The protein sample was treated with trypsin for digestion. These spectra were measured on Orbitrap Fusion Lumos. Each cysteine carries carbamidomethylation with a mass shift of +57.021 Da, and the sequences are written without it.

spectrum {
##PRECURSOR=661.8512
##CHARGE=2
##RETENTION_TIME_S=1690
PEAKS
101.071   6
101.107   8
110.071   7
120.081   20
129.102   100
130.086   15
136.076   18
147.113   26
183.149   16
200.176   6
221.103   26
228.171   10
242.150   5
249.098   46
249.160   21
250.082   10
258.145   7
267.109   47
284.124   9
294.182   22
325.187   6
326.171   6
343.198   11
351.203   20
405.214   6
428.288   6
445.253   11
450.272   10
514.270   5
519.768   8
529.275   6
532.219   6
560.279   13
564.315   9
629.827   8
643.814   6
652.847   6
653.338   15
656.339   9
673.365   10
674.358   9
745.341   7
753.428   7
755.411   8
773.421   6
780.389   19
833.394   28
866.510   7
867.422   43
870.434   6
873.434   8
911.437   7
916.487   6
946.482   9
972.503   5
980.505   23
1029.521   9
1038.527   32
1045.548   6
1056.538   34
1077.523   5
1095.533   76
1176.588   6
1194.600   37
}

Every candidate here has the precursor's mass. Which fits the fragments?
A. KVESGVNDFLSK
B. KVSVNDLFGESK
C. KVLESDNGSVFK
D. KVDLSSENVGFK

D = KVDLSSENVGFK.

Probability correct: 99%
Ions assigned: 101.11 = a1+, 120.08 = immonium F, 129.10 = y1-H2O+, 130.09 = y1-NH3+, 147.11 = y1+, 200.18 = a2+, 228.17 = b2+, 294.18 = y2+, 325.19 = b3-H2O+, 326.17 = b3-NH3+, 343.20 = b3+, 351.20 = y3+, 450.27 = y4+, 564.32 = y5+, 652.85 = precursor-H2O++, 653.34 = precursor-NH3++, 780.39 = y7+, 867.42 = y8+, 873.43 = b8+, 972.50 = b9+, 980.51 = y9+, 1029.52 = b10+, 1077.52 = y10-H2O+, 1095.53 = y10+, 1176.59 = b11+, 1194.60 = y11+